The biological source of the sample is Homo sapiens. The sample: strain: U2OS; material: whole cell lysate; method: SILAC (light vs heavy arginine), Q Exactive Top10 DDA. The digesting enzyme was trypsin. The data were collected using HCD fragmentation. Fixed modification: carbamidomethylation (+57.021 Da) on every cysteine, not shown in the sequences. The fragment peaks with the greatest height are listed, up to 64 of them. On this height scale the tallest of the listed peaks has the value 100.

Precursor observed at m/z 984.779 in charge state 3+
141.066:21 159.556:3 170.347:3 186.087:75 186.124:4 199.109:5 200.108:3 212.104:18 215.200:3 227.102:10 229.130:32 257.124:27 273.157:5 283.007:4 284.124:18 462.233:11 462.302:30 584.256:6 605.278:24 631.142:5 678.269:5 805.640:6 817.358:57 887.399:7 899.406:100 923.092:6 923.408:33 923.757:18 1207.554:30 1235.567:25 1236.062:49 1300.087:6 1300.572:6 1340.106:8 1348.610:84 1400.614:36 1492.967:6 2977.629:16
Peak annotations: y5 605.278; y7 +PD 817.358; y12 1400.614; y16++ 887.399; y23++ 1235.567; y24++ +E 1300.087; y25++ +P 1348.610; y26+++ +A 923.092; b3 +GGA 186.087; b4 +A 257.124; y8-NH3 899.406; y25-NH3++ 1340.106; a4 229.130; int(GK) 186.124; int(PE-CO) 199.109; int(PN) 212.104; int(PE) 227.102; int(SGK) 273.157; int(PEG) 284.124; int(PEQ[Deamidated]EV) 584.256; y23++ M+1 1236.062
Top hit: GGAAPEGPNEAEVTSGKPEQ[Deamidated]EVPDAEEEK
Probability correct: 0.90
Calculated monoisotopic mass: 2951.3156 Da | Explained intensity: 75% | Observed mass: 2951.315 Da | Order not fixed by the main ion series: G1-A3, G7-V13, T14-K17, P18-V22, P23-D24, A25-K29